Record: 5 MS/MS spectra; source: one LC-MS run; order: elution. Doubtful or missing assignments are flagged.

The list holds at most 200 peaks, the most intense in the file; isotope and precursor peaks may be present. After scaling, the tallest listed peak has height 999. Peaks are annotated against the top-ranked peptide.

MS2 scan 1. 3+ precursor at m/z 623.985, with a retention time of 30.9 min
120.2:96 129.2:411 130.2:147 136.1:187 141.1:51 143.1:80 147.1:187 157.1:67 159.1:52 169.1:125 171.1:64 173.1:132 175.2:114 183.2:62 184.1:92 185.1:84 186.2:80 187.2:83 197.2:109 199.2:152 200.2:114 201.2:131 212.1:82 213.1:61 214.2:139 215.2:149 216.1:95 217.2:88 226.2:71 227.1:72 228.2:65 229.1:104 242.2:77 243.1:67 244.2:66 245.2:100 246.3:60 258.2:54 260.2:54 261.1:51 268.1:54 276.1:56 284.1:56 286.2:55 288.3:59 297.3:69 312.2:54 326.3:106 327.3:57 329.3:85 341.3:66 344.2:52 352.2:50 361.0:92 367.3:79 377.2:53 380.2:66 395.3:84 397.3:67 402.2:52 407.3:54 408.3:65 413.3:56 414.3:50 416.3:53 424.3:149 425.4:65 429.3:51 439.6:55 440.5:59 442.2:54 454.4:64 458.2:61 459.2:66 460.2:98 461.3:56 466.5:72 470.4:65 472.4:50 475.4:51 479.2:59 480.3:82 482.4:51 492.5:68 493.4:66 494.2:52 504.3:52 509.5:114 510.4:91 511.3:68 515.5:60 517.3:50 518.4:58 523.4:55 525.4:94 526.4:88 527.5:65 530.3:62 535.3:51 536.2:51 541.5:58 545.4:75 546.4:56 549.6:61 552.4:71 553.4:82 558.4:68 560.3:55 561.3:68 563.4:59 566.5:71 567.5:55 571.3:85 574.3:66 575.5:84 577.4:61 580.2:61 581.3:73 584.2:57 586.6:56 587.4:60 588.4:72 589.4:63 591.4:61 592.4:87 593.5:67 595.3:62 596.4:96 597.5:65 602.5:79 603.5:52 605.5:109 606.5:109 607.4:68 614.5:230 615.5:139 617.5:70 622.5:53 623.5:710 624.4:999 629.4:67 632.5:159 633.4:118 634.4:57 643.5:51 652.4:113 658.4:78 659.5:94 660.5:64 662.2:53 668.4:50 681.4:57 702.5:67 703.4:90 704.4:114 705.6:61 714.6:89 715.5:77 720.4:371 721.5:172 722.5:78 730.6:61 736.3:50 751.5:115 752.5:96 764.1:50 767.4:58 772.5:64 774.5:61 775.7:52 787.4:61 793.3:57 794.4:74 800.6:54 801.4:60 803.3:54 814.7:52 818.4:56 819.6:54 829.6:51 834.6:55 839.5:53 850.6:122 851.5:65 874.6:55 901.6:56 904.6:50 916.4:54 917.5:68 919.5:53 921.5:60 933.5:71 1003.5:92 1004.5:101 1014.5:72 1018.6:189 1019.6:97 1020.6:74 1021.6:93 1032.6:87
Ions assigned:
mz,ion
129.2,y1-H2O
136.1,imm Y
147.1,y1
214.2,a2
242.2,b2
361.0,y6++ or b6++
424.3,y3
442.2,b4
552.4,y4
575.5,y10++ or b10++
703.4,b6-NH3 or y6-NH3
714.6,y12++ or b13-H2O++
720.4,y6 or b6
933.5,y8
Likeliest peptide: QITVYDESNVPAKYNK via the M+1 peak
Confidence: firm, 99%
Other contenders: nothing close
Elemental formula: C83H129N21O28; Calculated mass: 1867.9316 Da; Explained intensity: 12%; Backbone bonds with an ion: 6 of 15; Protein's organism: Exaiptasia diaphana

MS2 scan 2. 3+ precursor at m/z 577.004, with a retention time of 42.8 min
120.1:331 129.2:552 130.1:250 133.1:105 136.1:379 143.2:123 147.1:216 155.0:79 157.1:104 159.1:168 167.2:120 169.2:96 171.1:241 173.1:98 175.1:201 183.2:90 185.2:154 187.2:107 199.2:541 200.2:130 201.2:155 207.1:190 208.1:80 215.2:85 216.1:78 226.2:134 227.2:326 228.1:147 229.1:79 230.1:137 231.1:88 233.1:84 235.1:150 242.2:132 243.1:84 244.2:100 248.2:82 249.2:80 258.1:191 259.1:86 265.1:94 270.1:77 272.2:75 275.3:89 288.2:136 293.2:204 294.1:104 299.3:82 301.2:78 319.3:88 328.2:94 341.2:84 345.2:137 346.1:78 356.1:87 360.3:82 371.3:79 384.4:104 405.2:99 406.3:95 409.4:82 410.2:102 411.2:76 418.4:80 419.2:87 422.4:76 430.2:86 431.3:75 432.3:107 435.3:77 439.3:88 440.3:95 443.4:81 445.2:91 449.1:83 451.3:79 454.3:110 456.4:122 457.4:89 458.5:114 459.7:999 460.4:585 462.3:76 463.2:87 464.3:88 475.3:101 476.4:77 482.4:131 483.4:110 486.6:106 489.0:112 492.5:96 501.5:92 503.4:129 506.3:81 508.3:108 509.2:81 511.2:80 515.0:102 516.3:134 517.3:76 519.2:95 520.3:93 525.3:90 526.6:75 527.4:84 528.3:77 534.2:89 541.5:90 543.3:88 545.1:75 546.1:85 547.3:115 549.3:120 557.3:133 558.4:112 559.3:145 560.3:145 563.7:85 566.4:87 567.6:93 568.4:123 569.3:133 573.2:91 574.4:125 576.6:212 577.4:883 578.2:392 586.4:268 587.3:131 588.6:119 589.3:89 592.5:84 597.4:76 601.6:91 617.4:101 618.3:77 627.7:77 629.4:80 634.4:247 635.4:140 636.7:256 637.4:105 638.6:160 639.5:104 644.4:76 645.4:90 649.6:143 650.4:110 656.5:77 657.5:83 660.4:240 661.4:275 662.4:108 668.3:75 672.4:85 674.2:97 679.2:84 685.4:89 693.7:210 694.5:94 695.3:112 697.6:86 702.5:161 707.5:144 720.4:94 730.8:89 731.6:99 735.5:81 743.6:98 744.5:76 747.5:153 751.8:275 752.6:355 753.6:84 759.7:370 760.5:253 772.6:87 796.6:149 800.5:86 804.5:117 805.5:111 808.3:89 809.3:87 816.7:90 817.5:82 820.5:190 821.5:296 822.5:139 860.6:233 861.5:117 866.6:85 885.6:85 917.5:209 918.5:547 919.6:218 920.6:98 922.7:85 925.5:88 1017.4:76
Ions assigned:
mz,ion
129.2,y1-H2O
147.1,y1
199.2,a2
227.2,b2
248.2,y2
301.2,y3-H2O
319.3,y3
418.4,y4
454.3,b4
586.4,y6
587.3,y6 isotope
638.6,y12++
656.5,b12++
702.5,y13++
796.6,y8
804.5,b7
925.5,y9
Likeliest peptide: LLVQVGH(+57.02)EPIPAVATK
Confidence: fair, 65%
Other contenders: LLVQVGHE(+57.02)PIPAVATK - speculative, 10%

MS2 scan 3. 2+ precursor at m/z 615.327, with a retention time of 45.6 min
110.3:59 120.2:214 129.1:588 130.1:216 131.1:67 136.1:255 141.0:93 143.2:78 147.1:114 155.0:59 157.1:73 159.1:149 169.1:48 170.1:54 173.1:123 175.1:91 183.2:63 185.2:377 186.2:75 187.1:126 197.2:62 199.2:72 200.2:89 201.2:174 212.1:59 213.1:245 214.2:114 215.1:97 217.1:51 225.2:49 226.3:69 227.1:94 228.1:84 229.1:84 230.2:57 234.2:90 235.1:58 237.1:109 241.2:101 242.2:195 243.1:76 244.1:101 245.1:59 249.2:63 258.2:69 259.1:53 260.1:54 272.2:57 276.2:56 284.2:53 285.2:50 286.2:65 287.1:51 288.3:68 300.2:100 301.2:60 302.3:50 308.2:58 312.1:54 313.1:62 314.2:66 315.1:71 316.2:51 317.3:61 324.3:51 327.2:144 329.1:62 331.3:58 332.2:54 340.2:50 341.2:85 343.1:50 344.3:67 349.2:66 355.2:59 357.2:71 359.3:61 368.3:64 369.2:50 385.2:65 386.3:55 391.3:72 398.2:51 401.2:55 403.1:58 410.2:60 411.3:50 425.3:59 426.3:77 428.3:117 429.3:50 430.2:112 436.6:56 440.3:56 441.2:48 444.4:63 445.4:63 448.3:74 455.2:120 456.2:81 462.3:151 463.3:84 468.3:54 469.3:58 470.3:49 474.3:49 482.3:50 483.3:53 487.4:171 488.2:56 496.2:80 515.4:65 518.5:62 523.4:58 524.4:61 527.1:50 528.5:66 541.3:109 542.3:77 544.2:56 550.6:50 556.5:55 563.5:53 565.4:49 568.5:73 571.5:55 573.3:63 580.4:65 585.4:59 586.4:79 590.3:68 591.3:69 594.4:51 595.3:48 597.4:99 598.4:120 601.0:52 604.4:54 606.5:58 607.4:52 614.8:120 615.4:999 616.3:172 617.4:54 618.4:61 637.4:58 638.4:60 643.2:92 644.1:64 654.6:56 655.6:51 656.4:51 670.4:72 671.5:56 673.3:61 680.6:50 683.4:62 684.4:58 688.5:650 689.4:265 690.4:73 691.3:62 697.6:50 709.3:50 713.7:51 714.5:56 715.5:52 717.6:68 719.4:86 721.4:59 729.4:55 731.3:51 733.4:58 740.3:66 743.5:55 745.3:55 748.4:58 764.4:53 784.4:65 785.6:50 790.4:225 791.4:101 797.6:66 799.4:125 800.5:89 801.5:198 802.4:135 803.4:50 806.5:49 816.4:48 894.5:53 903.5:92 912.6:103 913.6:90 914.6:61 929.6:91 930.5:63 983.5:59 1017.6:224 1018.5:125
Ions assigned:
mz,ion
129.1,y1-H2O
147.1,y1
159.1,a2
169.1,b2-H2O
187.1,b2
217.1,y2-NH3
234.2,y2
272.2,a3
300.2,b3
349.2,y3
410.2,b4-H2O
428.3,b4
462.3,y4
541.3,b5
591.3,y5
638.4,b6
688.5,y6
689.4,y6 isotope
801.5,y7
929.6,y8
930.5,y8 isotope
Likeliest peptide: ADIQLPEIDSK via the M+1 peak
Confidence: firm, 99%
Other contenders: nothing close
Elemental formula: C53H89N13O20; Calculated mass: 1227.6347 Da; Explained intensity: 18%; Backbone bonds with an ion: 9 of 10

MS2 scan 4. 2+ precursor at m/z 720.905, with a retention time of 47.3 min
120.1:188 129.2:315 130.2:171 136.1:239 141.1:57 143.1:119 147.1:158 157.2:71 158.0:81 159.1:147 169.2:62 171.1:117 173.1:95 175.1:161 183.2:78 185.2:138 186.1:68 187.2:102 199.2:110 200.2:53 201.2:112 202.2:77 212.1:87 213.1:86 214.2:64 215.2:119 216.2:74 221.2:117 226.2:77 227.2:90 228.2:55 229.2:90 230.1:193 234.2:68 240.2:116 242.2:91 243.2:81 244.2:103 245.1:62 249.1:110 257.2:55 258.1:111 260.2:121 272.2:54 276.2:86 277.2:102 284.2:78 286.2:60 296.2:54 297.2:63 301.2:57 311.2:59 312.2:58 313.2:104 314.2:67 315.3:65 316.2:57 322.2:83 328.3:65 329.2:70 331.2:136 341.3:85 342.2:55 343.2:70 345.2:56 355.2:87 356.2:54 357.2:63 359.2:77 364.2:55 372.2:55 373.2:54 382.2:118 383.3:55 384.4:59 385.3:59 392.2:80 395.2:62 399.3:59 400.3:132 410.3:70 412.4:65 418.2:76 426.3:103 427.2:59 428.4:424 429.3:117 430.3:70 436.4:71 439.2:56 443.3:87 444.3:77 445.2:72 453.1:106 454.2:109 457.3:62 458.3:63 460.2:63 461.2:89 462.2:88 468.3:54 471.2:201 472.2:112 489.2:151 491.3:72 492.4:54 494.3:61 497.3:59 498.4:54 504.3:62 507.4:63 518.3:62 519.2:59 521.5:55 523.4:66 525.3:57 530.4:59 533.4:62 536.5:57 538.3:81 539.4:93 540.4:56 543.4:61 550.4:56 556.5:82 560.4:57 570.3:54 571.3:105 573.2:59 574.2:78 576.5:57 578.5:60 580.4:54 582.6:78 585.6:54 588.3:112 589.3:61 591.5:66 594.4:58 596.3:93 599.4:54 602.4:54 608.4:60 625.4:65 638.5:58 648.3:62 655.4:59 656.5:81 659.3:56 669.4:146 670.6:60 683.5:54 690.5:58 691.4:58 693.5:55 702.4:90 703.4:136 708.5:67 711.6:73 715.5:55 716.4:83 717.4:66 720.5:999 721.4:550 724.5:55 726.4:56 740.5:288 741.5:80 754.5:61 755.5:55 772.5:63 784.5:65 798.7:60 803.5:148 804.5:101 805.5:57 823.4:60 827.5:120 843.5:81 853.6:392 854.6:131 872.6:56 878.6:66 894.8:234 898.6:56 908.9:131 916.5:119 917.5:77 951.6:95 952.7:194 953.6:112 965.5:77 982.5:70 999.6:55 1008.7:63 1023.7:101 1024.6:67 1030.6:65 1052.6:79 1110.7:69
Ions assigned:
mz,ion
129.2,y1-H2O
147.1,y1
212.1,b2-H2O
230.1,b2
242.2,y2-H2O
260.2,y2
313.2,b3-H2O
331.2,b3 or y3
400.3,b4-H2O
410.3,y4-H2O
418.2,b4
428.4,y4
429.3,y4 isotope
461.2,a5
471.2,b5-H2O
489.2,b5
570.3,b6-H2O
588.3,b6
669.4,y6
670.6,y6 isotope
740.5,y7
741.5,y7 isotope
772.5,b8
853.6,y8
854.6,y8 isotope
952.7,y9
953.6,y9 isotope
1023.7,y10
1024.6,y10 isotope
Likeliest peptide: (+57.02)-GDTSAVIALQPALK
Confidence: fair, 70%
Other contenders: nothing close

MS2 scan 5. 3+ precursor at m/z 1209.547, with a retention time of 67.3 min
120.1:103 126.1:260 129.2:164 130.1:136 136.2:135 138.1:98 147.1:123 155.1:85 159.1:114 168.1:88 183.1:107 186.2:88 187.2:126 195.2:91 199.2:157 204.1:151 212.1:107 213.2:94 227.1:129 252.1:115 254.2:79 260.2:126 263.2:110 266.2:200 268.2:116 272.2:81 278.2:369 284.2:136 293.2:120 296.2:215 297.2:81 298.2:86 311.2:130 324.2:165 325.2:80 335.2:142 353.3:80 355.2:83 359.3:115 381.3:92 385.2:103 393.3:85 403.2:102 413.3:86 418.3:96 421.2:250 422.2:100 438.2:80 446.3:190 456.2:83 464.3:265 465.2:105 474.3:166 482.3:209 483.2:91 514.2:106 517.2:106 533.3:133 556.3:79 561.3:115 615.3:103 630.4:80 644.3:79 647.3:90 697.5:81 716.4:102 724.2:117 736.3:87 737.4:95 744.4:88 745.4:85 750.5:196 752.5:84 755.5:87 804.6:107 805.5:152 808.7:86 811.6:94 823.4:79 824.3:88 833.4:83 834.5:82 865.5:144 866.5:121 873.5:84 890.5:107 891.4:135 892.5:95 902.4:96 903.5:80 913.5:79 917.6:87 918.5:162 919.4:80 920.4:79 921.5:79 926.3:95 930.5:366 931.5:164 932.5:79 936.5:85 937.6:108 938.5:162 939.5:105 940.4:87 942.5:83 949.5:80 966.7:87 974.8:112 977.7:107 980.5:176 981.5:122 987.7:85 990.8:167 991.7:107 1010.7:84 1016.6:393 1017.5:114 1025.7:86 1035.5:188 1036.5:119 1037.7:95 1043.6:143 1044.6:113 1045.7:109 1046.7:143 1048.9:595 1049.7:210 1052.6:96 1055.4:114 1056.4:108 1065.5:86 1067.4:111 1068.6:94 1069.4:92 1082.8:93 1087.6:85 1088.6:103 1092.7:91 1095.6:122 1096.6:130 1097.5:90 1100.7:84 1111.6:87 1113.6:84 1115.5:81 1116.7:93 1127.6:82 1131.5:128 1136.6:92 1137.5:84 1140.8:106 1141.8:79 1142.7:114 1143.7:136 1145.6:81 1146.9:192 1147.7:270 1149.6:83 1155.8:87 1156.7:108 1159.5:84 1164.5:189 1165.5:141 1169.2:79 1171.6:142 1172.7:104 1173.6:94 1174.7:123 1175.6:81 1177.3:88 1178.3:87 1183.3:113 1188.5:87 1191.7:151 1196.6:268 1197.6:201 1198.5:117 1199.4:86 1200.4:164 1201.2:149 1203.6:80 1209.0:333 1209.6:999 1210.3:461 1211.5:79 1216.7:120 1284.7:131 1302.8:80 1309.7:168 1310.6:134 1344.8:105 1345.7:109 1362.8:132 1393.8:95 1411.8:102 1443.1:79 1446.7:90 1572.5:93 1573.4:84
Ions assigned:
mz,ion
120.1,imm F
129.2,y1-H2O
136.2,imm Y
147.1,y1
187.2,b2
260.2,y2
266.2,b3-H2O
284.2,b3
359.3,y3
381.3,b4
464.3,b5-H2O
465.2,b5-H2O isotope
474.3,y4
482.3,b5
483.2,b5 isotope
561.3,b6-H2O
750.5,y6
865.5,y7
902.4,b9
980.5,y8
1048.9,y27+++
1095.6,y9
1146.9,y30+++
1196.6,y10
1197.6,y10 isotope
1309.7,y11
1310.6,y11 isotope
1446.7,y12
Likeliest peptide: EGPPTPPPEPEWSDEPSSVYHLTDDDFEDVIK via the M+2 peak
Confidence: firm, 99%
Other contenders: nothing close
Elemental formula: C162H230N36O59; Calculated mass: 3623.6104 Da; Explained intensity: 18%; Backbone bonds with an ion: 16 of 31; Protein's organism: Exaiptasia diaphana

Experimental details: The analysed material came from Exaiptasia diaphana. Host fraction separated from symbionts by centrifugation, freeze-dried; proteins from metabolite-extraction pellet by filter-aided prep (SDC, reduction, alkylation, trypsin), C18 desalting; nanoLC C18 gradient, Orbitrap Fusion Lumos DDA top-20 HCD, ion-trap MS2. Recorded for this sample: material: host tissue fraction (symbionts removed). Enzyme used for proteolysis: trypsin. Measured on Orbitrap Fusion Lumos (HCD). Fragment masses are of low resolution, good to about 0.5 m/z.